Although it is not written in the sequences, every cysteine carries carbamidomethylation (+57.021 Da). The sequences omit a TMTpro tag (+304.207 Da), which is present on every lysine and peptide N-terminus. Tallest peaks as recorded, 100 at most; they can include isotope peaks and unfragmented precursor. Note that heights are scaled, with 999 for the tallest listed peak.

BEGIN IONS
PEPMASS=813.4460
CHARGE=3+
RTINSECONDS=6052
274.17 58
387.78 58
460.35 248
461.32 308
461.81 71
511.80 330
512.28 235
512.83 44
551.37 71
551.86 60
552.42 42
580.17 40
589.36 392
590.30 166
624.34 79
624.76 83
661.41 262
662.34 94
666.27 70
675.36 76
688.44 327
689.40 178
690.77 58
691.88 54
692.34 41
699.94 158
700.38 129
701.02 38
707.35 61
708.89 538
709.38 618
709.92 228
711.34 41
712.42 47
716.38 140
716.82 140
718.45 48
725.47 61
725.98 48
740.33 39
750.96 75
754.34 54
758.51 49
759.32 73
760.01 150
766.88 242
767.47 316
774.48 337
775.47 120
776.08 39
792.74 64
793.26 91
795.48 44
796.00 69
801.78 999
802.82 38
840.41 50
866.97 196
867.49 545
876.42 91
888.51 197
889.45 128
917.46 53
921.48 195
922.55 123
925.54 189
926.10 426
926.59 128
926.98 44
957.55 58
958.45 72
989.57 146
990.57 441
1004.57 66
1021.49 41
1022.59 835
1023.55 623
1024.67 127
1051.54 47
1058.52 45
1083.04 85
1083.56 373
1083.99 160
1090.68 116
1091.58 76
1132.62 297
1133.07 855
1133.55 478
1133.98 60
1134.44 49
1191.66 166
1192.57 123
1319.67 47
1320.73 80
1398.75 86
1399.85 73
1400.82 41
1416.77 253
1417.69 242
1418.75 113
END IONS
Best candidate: GVAEIFTPGATTTSIVEWVR
Confidence: very high
Mods: only the fixed ones; Chemical formula: C105[13C]7H177N25[15N]2O33; Bonds covered: 15 of 19; Protein match: Putative isobutyryl-CoA mutase, chain B (KY5_4891, A0A291QDY2); Protein positions: 110-129; Protein's organism: Streptomyces formicae; Measured neutral mass: 2437.316 Da; Order not shown by the fragments: G1-V2, A3-E4, G9-A10, S14-I15
Labelled peaks:
274.17 y(2)
460.35 y(3)
461.32 b(2)
511.80 b(7)++
589.36 y(4)
590.30 y(4) isotope
624.76 b(10)++
661.41 b(4)
662.34 b(4) isotope
688.44 y(5)
689.40 y(5) isotope
699.94 y(13)-H2O++
708.89 y(13)++
716.38 b(12)-H2O++
725.47 b(12)++
774.48 b(5)
775.47 b(5) isotope
776.08 b(13)++
866.97 b(15)-H2O++
876.42 b(15)++
888.51 y(7)
921.48 b(6)
922.55 b(6) isotope
925.54 b(16)++
989.57 y(8)
1004.57 b(7)-H2O
1022.59 b(7)
1023.55 b(7) isotope
1083.56 b(18)++
1090.68 y(9)
1091.58 y(9) isotope
1133.07 b(19)++
1191.66 y(10)
1192.57 y(10) isotope
1319.67 y(12)
1398.75 y(13)-H2O
1399.85 y(13)-H2O isotope
1416.77 y(13)
1417.69 y(13) isotope

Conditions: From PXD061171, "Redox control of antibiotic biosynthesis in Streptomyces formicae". The sample is from Streptomyces formicae. Conditions of this sample: material: whole-cell biomass; medium: SFM agar; time: 5 days growth. The sample was digested using trypsin. MS instrument: Orbitrap Eclipse | fragmentation: CID. The fragment scans are low resolution (about ±0.5 m/z).